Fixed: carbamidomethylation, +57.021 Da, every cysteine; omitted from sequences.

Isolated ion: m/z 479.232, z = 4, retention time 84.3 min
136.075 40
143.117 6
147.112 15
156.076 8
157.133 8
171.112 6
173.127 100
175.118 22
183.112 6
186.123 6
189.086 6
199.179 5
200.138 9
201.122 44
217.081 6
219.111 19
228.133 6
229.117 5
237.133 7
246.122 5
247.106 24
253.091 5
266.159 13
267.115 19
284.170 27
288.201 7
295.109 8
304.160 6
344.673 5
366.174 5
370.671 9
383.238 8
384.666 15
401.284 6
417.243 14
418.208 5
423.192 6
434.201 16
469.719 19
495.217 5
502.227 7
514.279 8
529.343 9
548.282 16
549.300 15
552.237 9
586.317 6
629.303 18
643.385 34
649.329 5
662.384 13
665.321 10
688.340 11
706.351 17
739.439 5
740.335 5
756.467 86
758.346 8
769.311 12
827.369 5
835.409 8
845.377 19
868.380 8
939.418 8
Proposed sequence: QYLDHEVALSEDMVHK 90%
Modifications: none
Matched intensity: 31%
Cleavages seen: 7 of 15
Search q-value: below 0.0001
Protein match: Reticulon (rtn4a, A0A671YGD4)
Location: 903-918
Precursor neutral mass: 1912.899 Da
Residues the ladder does not order: Q1-L9
Labelled peaks:
136.075 40 imm(Y)
143.117 6 ?
147.112 15 y1
156.076 8 ?
157.133 8 ?
171.112 6 ?
173.127 100 ?
175.118 22 ?
183.112 6 ?
186.123 6 ?
189.086 6 ?
199.179 5 ?
200.138 9 ?
201.122 44 ?
217.081 6 ?
219.111 19 ?
228.133 6 ?
229.117 5 ?
237.133 7 ?
246.122 5 ?
247.106 24 ?
253.091 5 ?
266.159 13 y2-H2O
267.115 19 ?
284.170 27 y2
288.201 7 ?
295.109 8 ?
304.160 6 ?
344.673 5 ?
366.174 5 internal LDH
370.671 9 y6-H2O^2
383.238 8 y3
384.666 15 b6-H2O^2
401.284 6 ?
417.243 14 ?
418.208 5 ?
423.192 6 y7^2
434.201 16 b7-H2O^2
469.719 19 b8-H2O^2
495.217 5 internal LDHE
502.227 7 b4-H2O
514.279 8 y4
529.343 9 ?
548.282 16 ?
549.300 15 ?
552.237 9 ?
586.317 6 ?
629.303 18 y5
643.385 34 ?
649.329 5 ?
662.384 13 ?
665.321 10 ?
688.340 11 ?
706.351 17 ?
739.439 5 ?
740.335 5 y6-H2O
756.467 86 ?
758.346 8 y6
769.311 12 b6-NH3
827.369 5 y7-H2O
835.409 8 ?
845.377 19 y7
868.380 8 b7-NH3
939.418 8 b8-NH3

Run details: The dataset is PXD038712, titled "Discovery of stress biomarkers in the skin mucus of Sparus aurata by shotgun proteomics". The sample was prepared from Sparus aurata. Experimental condition: material: skin mucus; treatment: hypoxia. Digest: trypsin. The peptides were measured on Q Exactive.